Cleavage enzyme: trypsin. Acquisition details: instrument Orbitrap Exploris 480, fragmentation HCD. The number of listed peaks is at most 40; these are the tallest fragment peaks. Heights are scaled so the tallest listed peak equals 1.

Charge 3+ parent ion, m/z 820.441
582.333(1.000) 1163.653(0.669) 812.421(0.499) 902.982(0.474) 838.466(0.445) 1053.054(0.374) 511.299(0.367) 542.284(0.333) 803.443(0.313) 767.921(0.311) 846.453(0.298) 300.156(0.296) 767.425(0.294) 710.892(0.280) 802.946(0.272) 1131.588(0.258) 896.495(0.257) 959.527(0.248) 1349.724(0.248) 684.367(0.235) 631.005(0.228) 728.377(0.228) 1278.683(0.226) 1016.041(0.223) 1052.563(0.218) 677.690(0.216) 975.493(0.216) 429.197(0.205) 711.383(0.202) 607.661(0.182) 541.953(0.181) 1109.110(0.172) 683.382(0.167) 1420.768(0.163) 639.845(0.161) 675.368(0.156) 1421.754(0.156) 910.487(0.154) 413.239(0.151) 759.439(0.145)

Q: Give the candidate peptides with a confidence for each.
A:
  IELGEIEAALAADPAVHDSVVLAR: secure

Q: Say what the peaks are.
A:
300.156: int(ELG)
413.239: b4
429.197: int(ELGE)
542.284: b5
582.333: y11²⁺
639.845: y12²⁺
675.368: y13²⁺
710.892: y14²⁺
759.439: y7
767.425: y15²⁺
767.921: y15²⁺ M+1
802.946: y16²⁺
803.443: y16²⁺ M+1
838.466: y17²⁺
896.495: y8
902.982: y18²⁺
959.527: y19²⁺
1052.563: y21²⁺
1109.110: y22²⁺
1163.653: y11
1278.683: y12
1349.724: y13
1420.768: y14
Likely interfering peptide: RGQGPETTIVHHAAPAPVAASVGVEYTAPAAPR (4+, m/z 820.43): y5 511.299, y7 683.382, y8 846.453, y9 975.493, y11 1131.588